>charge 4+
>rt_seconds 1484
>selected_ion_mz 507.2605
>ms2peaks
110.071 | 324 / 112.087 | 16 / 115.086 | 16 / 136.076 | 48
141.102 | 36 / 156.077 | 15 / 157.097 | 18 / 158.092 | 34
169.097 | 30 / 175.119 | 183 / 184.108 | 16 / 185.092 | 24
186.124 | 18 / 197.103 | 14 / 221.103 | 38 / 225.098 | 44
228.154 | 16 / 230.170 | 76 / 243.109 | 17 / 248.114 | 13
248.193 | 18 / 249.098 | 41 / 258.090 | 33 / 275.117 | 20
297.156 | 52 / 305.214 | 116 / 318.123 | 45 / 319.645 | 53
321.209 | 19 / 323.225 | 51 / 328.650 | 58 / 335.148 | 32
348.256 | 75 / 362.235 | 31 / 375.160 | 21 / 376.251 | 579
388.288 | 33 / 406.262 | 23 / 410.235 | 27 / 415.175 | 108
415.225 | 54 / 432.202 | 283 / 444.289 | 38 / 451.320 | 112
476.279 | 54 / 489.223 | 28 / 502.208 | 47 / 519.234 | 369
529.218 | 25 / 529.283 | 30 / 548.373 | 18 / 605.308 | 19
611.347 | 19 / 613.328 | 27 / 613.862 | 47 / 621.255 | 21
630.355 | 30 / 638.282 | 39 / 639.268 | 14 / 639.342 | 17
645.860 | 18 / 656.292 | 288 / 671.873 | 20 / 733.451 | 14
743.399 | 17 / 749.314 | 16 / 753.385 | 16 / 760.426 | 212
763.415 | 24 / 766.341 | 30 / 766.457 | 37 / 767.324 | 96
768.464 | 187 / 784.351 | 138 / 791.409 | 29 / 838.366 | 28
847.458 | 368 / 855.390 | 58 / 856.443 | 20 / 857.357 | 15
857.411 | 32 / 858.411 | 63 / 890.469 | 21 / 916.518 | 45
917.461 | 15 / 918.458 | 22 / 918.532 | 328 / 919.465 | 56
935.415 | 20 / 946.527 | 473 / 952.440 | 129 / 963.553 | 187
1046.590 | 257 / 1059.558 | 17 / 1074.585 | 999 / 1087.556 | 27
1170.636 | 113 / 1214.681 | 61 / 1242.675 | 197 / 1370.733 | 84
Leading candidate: [+304.2071]-RPSDSVQPAQHSPC[+57.0215]R [firm, 99%]
Modified residues: a TMTpro tag on the N-terminus and carbamidomethylation on C14
Molecular formula: C77[13C]7H137N27[15N]2O27S
Calculated mass: 2025.0135 Da
Precursor error: -0.3 ppm
Backbone bonds with an ion: 11 of 14
Organism: Mus musculus
Order not fixed by the main ion series: R1-D4
Assigned peaks: [(110.071, "Imm-H"), (112.087, "Imm-R-NH3"), (141.102, "int. PA-CO"), (157.097, "int. PS-CO"), (158.092, "y(1)-NH3"), (169.097, "int. PA"), (175.119, "y(1)"), (185.092, "int. PS"), (197.103, "int. HS-CO"), (225.098, "int. HS"), (258.090, "int. PC[+57.0215]"), (297.156, "int. QPA"), (305.214, "cleaved tag"), (318.123, "y(2)-NH3"), (319.645, "y(5)-H2O^2+"), (328.650, "y(5)^2+"), (335.148, "y(2)"), (415.175, "y(3)-NH3"), (415.225, "b(5)-H2O^2+"), (432.202, "y(3)"), (502.208, "y(4)-NH3"), (519.234, "y(4)"), (529.283, "b(7)-NH3^2+"), (613.328, "b(9)-NH3^2+"), (638.282, "y(5)-H2O"), (639.268, "y(5)-NH3"), (656.292, "y(5)"), (743.399, "b(4)-NH3"), (760.426, "b(4)"), (766.341, "y(6)-H2O"), (767.324, "y(6)-NH3"), (784.351, "y(6)"), (838.366, "y(7)-NH3"), (847.458, "b(5)"), (855.390, "y(7)"), (917.461, "b(14)-H2O^2+"), (918.532, "a(6)"), (935.415, "y(8)-NH3"), (946.527, "b(6)"), (952.440, "y(8)"), (1046.590, "a(7)"), (1074.585, "b(7)"), (1214.681, "a(9)"), (1242.675, "b(9)"), (1370.733, "b(10)")]

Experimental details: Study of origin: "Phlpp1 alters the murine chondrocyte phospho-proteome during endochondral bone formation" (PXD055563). Sample: Mus musculus. Proteins were cut into peptides with trypsin. The mass spectrometer used for acquisition was Orbitrap Fusion Lumos.